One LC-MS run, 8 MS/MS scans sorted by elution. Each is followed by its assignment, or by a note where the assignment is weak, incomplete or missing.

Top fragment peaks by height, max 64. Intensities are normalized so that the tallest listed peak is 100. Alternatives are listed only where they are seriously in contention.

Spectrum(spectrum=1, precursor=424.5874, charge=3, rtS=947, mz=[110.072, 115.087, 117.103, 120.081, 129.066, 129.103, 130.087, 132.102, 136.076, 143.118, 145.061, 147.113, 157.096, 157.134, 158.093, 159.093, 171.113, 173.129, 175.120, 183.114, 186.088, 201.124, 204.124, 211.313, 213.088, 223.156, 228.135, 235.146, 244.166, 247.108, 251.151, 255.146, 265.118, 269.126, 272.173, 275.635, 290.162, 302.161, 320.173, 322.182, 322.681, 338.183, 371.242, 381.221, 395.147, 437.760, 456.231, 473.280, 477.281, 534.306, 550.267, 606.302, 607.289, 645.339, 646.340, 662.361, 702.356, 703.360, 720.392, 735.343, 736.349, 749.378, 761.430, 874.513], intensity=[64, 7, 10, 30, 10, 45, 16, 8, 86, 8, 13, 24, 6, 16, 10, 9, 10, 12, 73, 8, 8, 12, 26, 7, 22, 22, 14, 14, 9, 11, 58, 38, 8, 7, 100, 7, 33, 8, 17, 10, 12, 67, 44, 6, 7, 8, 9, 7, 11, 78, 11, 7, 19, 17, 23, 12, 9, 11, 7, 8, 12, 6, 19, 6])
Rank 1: VQVALGNISSKR
Assignment confidence: 90%
Other contenders: none
Peak labels:
175.12 → y1+
477.28 → y4+
761.43 → y7+
381.22 → y7++
874.51 → y8+
437.76 → y8++
473.28 → y9++
228.14 → b2+
158.09 → y1-NH3+

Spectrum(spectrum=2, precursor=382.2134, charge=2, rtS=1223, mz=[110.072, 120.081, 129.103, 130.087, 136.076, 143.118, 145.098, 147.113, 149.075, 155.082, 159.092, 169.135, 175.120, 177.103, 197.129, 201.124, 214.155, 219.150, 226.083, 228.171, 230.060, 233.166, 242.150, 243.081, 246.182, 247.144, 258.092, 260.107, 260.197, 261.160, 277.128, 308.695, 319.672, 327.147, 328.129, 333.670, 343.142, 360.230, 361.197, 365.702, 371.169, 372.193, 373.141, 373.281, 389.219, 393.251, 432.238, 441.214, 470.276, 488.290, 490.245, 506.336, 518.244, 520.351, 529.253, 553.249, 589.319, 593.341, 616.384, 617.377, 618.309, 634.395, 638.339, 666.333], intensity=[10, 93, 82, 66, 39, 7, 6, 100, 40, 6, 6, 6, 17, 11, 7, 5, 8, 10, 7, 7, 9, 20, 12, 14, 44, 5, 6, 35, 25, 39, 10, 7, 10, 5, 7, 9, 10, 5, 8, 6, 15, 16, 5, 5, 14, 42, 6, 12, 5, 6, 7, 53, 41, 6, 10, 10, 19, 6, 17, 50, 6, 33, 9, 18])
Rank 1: unassigned

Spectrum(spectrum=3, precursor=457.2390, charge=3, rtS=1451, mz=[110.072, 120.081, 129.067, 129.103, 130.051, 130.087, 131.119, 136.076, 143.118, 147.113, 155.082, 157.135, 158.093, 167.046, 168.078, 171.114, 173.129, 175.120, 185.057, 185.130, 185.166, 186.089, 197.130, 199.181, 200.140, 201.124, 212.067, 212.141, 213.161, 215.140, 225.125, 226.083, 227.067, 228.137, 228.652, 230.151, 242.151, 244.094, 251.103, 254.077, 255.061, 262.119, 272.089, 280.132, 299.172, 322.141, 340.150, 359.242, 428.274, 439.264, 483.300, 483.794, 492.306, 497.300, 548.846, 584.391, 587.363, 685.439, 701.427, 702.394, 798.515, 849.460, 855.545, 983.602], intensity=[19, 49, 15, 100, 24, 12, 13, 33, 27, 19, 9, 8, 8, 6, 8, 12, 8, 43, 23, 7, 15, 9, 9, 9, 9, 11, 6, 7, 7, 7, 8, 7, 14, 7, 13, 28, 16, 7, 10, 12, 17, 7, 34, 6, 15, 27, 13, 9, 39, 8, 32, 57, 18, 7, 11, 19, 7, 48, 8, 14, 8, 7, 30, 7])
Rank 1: unassigned

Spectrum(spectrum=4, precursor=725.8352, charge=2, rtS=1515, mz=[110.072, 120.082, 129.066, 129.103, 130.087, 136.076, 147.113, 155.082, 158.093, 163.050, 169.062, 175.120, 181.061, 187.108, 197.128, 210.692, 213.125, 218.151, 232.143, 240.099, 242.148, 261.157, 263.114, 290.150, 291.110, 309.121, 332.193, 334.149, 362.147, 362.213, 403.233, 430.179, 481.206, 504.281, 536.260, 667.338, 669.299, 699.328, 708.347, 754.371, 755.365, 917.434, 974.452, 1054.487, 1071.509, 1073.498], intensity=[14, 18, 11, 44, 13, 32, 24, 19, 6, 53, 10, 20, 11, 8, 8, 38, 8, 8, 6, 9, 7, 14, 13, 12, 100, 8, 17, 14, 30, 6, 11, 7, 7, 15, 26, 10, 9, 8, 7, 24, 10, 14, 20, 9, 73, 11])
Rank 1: no confident match

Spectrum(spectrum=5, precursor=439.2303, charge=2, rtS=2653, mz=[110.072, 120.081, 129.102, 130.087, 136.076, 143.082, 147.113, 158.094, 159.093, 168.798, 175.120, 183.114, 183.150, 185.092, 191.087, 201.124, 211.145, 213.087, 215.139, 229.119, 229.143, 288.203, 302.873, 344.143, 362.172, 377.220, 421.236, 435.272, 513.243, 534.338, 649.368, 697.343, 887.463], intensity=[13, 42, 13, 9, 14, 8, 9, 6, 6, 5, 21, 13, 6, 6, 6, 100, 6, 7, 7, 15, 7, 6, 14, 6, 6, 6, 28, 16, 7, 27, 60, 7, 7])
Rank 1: unknown

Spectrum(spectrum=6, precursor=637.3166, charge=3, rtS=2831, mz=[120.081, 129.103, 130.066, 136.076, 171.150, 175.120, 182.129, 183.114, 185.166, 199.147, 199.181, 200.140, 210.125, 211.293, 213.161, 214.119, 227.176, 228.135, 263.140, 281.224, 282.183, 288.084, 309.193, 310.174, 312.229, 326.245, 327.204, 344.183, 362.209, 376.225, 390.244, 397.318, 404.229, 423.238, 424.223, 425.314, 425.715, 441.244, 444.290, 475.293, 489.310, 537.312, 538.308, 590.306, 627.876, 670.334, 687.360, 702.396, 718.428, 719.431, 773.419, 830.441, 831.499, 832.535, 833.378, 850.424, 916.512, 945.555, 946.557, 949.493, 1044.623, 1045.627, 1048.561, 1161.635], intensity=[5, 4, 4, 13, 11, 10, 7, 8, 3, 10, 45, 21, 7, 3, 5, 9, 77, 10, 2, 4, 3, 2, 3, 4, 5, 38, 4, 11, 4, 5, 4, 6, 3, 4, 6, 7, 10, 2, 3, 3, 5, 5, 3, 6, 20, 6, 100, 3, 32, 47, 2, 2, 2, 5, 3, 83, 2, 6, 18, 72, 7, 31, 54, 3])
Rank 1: no confident match
Several fragments fit a peptide of similar m/z: LLVVYPWTQR/2 at m/z 637.87, with y1+ 175.12, b2+ 227.18, b3+ 326.25, b4+ 425.31, y4+ 590.31, y5+ 687.36, y6+ 850.42, y7+ 949.49, y8+ 1048.56, y9+ 1161.64

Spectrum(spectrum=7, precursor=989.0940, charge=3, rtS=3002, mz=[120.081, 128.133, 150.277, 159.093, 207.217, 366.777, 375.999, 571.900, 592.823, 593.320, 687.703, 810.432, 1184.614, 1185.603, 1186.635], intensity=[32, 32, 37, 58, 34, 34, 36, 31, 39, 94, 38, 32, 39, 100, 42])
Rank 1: none found

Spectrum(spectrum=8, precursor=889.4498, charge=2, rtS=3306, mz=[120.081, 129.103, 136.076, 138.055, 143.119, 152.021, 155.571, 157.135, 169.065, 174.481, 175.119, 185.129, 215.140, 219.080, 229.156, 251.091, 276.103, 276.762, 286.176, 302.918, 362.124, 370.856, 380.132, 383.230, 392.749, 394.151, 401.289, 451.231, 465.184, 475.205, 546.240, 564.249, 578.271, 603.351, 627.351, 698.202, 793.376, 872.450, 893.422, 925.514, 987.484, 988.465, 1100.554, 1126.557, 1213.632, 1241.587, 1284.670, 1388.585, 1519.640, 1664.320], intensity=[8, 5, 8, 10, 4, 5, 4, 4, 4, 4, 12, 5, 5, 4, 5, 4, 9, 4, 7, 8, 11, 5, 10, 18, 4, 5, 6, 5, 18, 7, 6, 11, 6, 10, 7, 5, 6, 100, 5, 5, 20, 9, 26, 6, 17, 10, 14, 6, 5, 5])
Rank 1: unidentified

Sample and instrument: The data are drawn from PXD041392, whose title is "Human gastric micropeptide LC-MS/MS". Taxon: Homo sapiens. Digestion of the proteins employed trypsin. The instrument used was Orbitrap Fusion Lumos.